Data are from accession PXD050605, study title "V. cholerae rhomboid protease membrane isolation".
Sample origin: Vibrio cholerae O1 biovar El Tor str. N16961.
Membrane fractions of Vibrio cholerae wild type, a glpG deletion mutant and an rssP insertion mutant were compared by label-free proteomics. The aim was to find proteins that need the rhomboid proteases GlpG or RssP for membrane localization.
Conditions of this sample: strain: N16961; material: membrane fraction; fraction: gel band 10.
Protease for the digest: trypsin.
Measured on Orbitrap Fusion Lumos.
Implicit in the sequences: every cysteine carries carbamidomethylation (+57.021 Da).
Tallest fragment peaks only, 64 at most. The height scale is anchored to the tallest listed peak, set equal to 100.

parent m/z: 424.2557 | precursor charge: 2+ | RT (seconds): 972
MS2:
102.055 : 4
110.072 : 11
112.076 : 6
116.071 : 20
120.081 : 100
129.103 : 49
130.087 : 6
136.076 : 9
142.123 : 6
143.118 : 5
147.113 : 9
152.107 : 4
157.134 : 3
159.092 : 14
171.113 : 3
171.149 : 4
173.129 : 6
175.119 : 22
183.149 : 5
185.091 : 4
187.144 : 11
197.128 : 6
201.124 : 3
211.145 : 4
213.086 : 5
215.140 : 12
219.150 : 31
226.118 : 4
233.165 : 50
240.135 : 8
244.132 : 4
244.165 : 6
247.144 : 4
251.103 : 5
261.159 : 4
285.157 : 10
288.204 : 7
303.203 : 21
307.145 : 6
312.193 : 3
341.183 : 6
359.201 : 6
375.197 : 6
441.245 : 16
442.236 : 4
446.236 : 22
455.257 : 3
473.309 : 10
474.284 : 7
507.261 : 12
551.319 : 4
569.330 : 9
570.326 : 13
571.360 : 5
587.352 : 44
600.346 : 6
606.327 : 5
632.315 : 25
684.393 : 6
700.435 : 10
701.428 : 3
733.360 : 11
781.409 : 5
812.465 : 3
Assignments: 120.081 (imm. F) | 129.103 (y1-18) | 130.087 (y1-17) | 147.113 (y1) | 233.165 (a2) | 261.159 (b2) | 285.157 (ANV internal) | 303.203 (y3) | 446.236 (b4) | 570.326 (y6-17) | 587.352 (y6) | 700.435 (y7)
Ranking:
- FLANVVGK	95%
PTMs: none
Chemical formula: C40H66N10O10
Theoretical neutral mass: 846.4963 Da
Precursor error: +0.6 ppm
Explained intensity: 46%
Protein match: CRISPR-associated endonuclease Cas1 (cas1c, A0A5B1BVE3)
Neutral mass: 846.497 Da